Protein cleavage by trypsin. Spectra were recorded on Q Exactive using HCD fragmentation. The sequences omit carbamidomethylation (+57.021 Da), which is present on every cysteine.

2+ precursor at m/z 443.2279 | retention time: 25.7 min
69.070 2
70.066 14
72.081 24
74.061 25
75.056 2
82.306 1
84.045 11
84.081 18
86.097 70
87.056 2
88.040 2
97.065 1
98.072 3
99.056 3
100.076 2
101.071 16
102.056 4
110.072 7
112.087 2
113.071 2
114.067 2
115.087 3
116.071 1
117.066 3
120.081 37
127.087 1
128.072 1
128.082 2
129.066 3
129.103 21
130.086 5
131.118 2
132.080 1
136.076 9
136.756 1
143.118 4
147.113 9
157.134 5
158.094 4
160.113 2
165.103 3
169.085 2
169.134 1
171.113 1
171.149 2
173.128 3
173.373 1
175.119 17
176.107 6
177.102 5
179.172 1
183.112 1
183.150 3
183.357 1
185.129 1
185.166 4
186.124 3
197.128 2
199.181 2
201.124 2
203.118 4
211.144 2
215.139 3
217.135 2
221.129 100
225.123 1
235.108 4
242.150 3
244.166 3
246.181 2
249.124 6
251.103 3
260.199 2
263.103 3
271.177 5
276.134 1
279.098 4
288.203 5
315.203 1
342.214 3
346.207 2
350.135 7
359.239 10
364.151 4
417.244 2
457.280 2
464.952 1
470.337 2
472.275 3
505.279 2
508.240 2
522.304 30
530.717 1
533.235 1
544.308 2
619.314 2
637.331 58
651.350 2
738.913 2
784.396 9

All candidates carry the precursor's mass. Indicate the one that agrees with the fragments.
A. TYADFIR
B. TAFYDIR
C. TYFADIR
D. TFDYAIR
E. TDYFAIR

It is D, TFDYAIR. Matching the b and y ions to the spectrum gives 3 for A, 3 for B, 3 for C, 8 for D and 4 for E.

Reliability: confident
Assignments: 74.061 a1; 86.097 imm. L/I; 88.040 imm. D; 112.087 imm. R-17; 120.081 imm. F; 136.076 imm. Y; 157.134 AI-28 internal; 158.094 y1-17; 175.119 y1; 185.129 AI internal; 221.129 a2; 235.108 YA internal; 249.124 b2; 251.103 DY-28 internal; 263.103 FD internal; 271.177 y2-17; 279.098 DY internal; 288.203 y2; 342.214 y3-17; 350.135 DYA internal; 359.239 y3; 364.151 b3; 505.279 y4-17; 522.304 y4; 619.314 y5-18; 637.331 y5; 784.396 y6